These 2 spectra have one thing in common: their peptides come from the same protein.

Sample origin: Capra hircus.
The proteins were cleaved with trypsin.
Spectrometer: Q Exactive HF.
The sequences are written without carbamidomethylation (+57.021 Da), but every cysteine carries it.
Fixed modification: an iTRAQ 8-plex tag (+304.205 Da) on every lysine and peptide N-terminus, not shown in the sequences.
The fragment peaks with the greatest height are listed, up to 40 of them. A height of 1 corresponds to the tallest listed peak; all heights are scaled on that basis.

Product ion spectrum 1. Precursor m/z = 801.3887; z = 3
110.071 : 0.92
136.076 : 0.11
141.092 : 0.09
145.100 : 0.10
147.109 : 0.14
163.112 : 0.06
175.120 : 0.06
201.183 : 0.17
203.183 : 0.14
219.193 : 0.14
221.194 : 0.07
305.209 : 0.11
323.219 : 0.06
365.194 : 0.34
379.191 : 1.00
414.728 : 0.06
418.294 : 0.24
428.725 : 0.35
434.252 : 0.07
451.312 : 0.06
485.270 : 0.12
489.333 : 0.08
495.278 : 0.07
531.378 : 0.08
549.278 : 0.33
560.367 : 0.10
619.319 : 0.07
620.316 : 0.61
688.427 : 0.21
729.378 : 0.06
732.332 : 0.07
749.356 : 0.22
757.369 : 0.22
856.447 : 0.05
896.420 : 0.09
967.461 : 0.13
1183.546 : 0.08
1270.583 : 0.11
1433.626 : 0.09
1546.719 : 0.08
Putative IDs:
1. EDAHVLYSSEAFPTNFRD (very high, 99%)
Annotation:
110.071 : 0.92 (H immonium)
136.076 : 0.11 (Y immonium)
141.092 : 0.09 (n/a)
145.100 : 0.10 (n/a)
147.109 : 0.14 (n/a)
163.112 : 0.06 (n/a)
175.120 : 0.06 (n/a)
201.183 : 0.17 (n/a)
203.183 : 0.14 (n/a)
219.193 : 0.14 (n/a)
221.194 : 0.07 (n/a)
305.209 : 0.11 (intact tag)
323.219 : 0.06 (n/a)
365.194 : 0.34 (n/a)
379.191 : 1.00 (b4^2+)
414.728 : 0.06 (n/a)
418.294 : 0.24 (n/a)
428.725 : 0.35 (b5^2+)
434.252 : 0.07 (b1)
451.312 : 0.06 (n/a)
485.270 : 0.12 (b6^2+)
489.333 : 0.08 (n/a)
495.278 : 0.07 (n/a)
531.378 : 0.08 (n/a)
549.278 : 0.33 (b2)
560.367 : 0.10 (n/a)
619.319 : 0.07 (n/a)
620.316 : 0.61 (b3)
688.427 : 0.21 (n/a)
729.378 : 0.06 (a4)
732.332 : 0.07 (y6-17)
749.356 : 0.22 (y6)
757.369 : 0.22 (b4)
856.447 : 0.05 (b5)
896.420 : 0.09 (y7)
967.461 : 0.13 (y8)
1183.546 : 0.08 (y10)
1270.583 : 0.11 (y11)
1433.626 : 0.09 (y12)
1546.719 : 0.08 (y13)

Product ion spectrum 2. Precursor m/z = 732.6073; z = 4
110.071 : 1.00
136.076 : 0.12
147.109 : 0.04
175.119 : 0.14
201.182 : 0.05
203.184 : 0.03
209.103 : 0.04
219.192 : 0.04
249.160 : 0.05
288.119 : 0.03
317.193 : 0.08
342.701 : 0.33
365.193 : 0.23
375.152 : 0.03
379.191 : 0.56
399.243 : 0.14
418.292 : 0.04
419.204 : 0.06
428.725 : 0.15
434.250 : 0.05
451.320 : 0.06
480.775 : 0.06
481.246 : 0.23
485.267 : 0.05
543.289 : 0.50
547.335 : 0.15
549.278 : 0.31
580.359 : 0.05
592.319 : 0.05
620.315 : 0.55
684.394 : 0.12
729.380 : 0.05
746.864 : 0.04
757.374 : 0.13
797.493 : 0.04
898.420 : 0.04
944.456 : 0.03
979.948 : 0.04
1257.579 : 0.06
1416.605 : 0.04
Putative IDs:
1. EDAHVLYSSEAFPTN(+0.98)FRDPEAAR (very high, 98%)
Annotation:
110.071 : 1.00 (H immonium)
136.076 : 0.12 (Y immonium)
147.109 : 0.04 (n/a)
175.119 : 0.14 (y1)
201.182 : 0.05 (n/a)
203.184 : 0.03 (n/a)
209.103 : 0.04 (int. AH)
219.192 : 0.04 (n/a)
249.160 : 0.05 (n/a)
288.119 : 0.03 (int. SEA)
317.193 : 0.08 (y3)
342.701 : 0.33 (n/a)
365.193 : 0.23 (n/a)
375.152 : 0.03 (int. SSEA)
379.191 : 0.56 (b4^2+)
399.243 : 0.14 (n/a)
418.292 : 0.04 (n/a)
419.204 : 0.06 (int. N(+0.98)FR)
428.725 : 0.15 (b5^2+)
434.250 : 0.05 (b1)
451.320 : 0.06 (n/a)
480.775 : 0.06 (n/a)
481.246 : 0.23 (y8^2+)
485.267 : 0.05 (b6^2+)
543.289 : 0.50 (y5)
547.335 : 0.15 (n/a)
549.278 : 0.31 (b2)
580.359 : 0.05 (n/a)
592.319 : 0.05 (a3)
620.315 : 0.55 (b3)
684.394 : 0.12 (n/a)
729.380 : 0.05 (a4)
746.864 : 0.04 (y13^2+)
757.374 : 0.13 (b4)
797.493 : 0.04 (n/a)
898.420 : 0.04 (y16^2+)
944.456 : 0.03 (y8-17)
979.948 : 0.04 (y17^2+)
1257.579 : 0.06 (y11-17)
1416.605 : 0.04 (n/a)

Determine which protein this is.
Serpin domain-containing protein (LOC102174166, A0A452EWZ3).

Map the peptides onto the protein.
EDAHVLYSSEAFPTNFRD (217-234), EDAHVLYSSEAFPTNFRDPEAAR (217-239).

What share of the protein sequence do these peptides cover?
23 of 498 residues (5%).